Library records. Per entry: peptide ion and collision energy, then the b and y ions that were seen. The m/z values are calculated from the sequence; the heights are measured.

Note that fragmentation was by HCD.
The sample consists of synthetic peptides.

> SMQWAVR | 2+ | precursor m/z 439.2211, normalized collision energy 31
175.119:356 [y1]
219.080:228 [b2]
266.156:5 [y4++]
274.187:106 [y2]
330.185:31 [y5++]
345.224:362 [y3]
347.138:91 [b3]
395.705:24 [y6++]
531.304:853 [y4]
533.218:14 [b4]
604.255:4 [b5]
659.362:999 [y5]
790.403:23 [y6]

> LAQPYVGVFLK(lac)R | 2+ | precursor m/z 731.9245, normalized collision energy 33
175.119:95 [y1]
185.128:137 [b2]
313.187:89 [b3]
375.235:42 [y2]
488.319:24 [y3]
575.835:42 [y9++]
635.388:140 [y4]
672.372:11 [b6]
734.456:62 [y5]
791.477:462 [y6]
890.546:250 [y7]
1053.609:160 [y8]
1150.662:999 [y9]
1278.720:15 [y10]

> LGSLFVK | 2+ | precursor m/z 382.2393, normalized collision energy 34
147.113:999 [y1]
171.113:217 [b2]
246.181:919 [y2]
258.145:87 [b3]
393.250:570 [y3]
506.334:475 [y4]
617.366:366 [b6]

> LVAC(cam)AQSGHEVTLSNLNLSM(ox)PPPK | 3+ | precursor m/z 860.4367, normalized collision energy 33
147.113:91 [y1]
171.113:34 [y3++]
213.160:364 [b2]
244.166:144 [y2]
284.197:64 [b3]
341.218:245 [y3]
438.271:999 [y4]
585.307:65 [y5]
672.339:202 [y6]
730.355:48 [b7]
785.423:108 [y7]
899.466:264 [y8]
1012.550:59 [y9]
1213.625:65 [y11]

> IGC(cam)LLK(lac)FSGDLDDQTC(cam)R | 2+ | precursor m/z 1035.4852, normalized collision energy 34
171.113:144 [b2]
175.119:999 [y1]
331.143:521 [b3]
444.228:301 [b4]
1079.442:471 [y9]